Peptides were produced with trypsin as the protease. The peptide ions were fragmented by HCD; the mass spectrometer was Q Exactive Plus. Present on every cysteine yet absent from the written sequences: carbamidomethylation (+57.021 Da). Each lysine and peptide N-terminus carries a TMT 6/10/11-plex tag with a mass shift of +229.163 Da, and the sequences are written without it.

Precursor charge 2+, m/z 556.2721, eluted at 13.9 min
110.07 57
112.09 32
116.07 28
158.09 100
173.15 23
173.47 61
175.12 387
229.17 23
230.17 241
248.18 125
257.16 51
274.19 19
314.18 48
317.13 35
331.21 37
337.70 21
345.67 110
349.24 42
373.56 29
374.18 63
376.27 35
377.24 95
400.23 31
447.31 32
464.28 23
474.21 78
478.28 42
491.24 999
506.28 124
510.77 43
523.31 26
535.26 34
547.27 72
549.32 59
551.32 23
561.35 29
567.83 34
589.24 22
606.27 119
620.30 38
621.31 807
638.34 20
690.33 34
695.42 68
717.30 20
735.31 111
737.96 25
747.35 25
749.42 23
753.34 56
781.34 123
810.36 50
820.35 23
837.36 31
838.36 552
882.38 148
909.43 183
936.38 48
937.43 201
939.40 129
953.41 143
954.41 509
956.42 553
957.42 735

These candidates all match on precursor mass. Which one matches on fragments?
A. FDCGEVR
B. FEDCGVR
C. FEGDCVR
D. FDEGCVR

B - FEDCGVR.

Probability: 0.99
Peak identities: 491.24 is y4 | 621.31 is b3 | 838.36 is b5 | 175.12 is y1 | 230.17 is whole tag | 937.43 is b6 | 909.43 is a6 | 506.28 is b2 | 781.34 is b4 | 606.27 is y5 | 735.31 is y6 | 158.09 is y1-NH3 | 377.24 is b1 | 474.21 is y4-NH3 | 547.27 is prec-H2O^2+ | 753.34 is a4 | 257.16 is y2-NH3 | 810.36 is a5 | 314.18 is y3-NH3 | 478.28 is a2 | 349.24 is a1 | 331.21 is y3 | 317.13 is CGV internal | 112.09 is imm. R-NH3 | 820.35 is b5-H2O | 589.24 is y5-NH3 | 717.30 is y6-H2O | 274.19 is y2